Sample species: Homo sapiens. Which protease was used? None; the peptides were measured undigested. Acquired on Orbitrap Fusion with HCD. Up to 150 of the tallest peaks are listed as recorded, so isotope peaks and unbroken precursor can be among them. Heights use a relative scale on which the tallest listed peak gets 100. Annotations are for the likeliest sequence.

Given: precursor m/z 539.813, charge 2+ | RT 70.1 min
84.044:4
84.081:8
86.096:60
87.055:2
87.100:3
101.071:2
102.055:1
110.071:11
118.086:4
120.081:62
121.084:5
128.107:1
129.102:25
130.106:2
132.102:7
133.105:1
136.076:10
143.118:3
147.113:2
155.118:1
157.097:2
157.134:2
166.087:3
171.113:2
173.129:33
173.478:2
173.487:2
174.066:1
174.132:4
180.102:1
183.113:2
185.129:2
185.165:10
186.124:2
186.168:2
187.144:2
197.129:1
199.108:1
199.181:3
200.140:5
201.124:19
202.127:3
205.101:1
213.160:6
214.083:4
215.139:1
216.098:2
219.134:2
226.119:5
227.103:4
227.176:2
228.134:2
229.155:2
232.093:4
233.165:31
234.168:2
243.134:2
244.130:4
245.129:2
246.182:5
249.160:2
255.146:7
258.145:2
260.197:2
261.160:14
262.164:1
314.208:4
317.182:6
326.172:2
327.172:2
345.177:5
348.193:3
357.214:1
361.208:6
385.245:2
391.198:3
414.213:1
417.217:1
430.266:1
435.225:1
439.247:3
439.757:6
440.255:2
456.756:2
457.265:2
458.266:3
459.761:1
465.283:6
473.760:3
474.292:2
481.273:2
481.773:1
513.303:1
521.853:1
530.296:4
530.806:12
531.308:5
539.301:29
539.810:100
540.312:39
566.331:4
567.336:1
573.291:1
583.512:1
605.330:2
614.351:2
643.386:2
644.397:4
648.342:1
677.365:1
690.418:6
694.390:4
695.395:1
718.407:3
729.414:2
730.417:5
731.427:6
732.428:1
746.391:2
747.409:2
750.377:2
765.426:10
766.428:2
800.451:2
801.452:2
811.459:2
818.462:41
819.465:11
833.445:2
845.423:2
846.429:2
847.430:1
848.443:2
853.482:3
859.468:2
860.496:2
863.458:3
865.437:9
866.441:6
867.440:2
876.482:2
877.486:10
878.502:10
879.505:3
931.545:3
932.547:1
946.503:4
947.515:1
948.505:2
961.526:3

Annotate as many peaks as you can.
118.09,y1
246.18,y2
361.21,y3
474.29,y4
644.40,y6
731.43,y7
818.46,y8
931.55,y9
261.16,b2
348.19,b3
435.23,b4
605.33,b6
718.41,b7
833.45,b8
961.53,b9
481.27,b9^2
229.16,y2-NH3
457.27,y4-NH3
357.21,y7-H2O^2
800.45,y8-H2O
417.22,b4-H2O
233.17,a2
690.42,a7
530.81,parent-H2O^2
539.81,parent^2
143.12,internal GL-CO
171.11,internal GL
173.13,internal LS-CO
183.11,internal LS-H2O
199.18,internal LI-CO
201.12,internal LS
214.08,internal SSG-H2O
227.18,internal LI
232.09,internal SSG
244.13,internal DK
258.15,internal SGL
345.18,internal LSSG
84.08,K-NH3 immonium
86.10,L/I immonium
120.08,F immonium
87.10,L/I immonium isotope
121.08,F immonium isotope
202.13,internal LS isotope
234.17,a2 isotope
262.16,b2 isotope
481.77,b9^2 isotope
531.31,parent-H2O^2 isotope
540.31,parent^2 isotope
732.43,y7 isotope
801.45,y8-H2O isotope
819.47,y8 isotope
932.55,y9 isotope

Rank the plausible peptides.
FLSSGLIDKV (confident, 99%)

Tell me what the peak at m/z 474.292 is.
m/z 474.292 is y4: the last 4 residues (IDKV), charge 1+.

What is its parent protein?
Transmembrane protein 43 (TMEM43, Q9BTV4), residues 191 to 200.

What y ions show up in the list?
y1, y2, y3, y4, y6, y7, y8 and y9.

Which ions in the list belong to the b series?
b2, b3, b4, b6, b7, b8 and b9.